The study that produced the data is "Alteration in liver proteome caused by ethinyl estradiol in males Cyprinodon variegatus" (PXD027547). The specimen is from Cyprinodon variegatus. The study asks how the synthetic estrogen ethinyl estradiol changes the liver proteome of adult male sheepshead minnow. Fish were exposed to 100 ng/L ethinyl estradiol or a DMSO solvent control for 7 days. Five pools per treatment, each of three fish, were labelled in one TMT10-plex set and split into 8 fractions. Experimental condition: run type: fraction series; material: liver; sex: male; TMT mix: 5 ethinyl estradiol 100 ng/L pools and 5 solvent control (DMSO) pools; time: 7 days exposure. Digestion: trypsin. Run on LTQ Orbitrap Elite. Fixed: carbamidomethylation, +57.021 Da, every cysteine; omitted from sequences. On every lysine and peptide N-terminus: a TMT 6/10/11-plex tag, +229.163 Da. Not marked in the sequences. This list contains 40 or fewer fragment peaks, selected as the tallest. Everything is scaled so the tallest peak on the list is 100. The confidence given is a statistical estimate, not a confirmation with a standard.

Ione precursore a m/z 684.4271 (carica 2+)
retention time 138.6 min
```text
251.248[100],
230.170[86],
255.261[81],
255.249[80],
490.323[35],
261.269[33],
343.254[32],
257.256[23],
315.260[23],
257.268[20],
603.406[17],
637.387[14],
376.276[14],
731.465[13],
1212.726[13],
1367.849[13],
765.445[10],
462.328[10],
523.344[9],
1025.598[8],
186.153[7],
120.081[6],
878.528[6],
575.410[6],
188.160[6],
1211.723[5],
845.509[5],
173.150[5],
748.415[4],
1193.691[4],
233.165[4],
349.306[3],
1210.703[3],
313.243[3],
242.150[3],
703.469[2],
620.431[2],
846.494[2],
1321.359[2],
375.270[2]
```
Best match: LFLQNFK
P(correct): 99%
Modified residues: only the fixed ones; Theoretical neutral mass: 1366.8379 Da; Error: +1.3 ppm; Matched intensity: 44%; Bond coverage: 6 of 6; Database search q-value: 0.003; Protein match: Parvalbumin (A0A3Q2E620); Protein positions: 64-70; Protein's organism: Cyprinodon variegatus
Labelled peaks: F immonium (120.081), whole tag (230.170), a1+ (315.260), b1+ (343.254), y1+ (376.276), a2+ (462.328), b2+ (490.323), y2+ (523.344), a3+ (575.410), b3+ (603.406), y3+ (637.387), a4+ (703.469), b4+ (731.465), y4-NH3+ (748.415), y4+ (765.445), b5+ (845.509), y5+ (878.528), y6+ (1025.598), precursor+ (1367.849)